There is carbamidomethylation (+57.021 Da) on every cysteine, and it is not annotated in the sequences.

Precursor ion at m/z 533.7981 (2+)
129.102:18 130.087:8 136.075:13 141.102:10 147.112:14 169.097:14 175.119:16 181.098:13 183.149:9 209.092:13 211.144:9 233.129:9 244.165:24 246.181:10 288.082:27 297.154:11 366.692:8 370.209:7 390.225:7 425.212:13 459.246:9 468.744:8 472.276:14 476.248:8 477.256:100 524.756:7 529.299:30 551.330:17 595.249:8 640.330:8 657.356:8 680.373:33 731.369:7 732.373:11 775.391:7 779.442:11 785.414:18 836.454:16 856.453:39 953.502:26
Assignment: IPAQQPSTPK
Match probability: 99%
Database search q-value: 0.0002
Explained peaks:
- 129.102: y1-H2O
- 130.087: y1-NH3
- 141.102: internal PA-CO
- 147.112: y1
- 169.097: internal PA
- 183.149: a2
- 211.144: b2
- 244.165: y2
- 297.154: internal PAQ
- 425.212: internal PAQQ
- 468.744: y9-NH3++
- 477.256: y9++
- 529.299: y5
- 640.330: y6-NH3
- 657.356: y6
- 785.414: y7
- 856.453: y8
- 953.502: y9

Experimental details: Cleavage enzyme: trypsin. The experiment used HCD for fragmentation.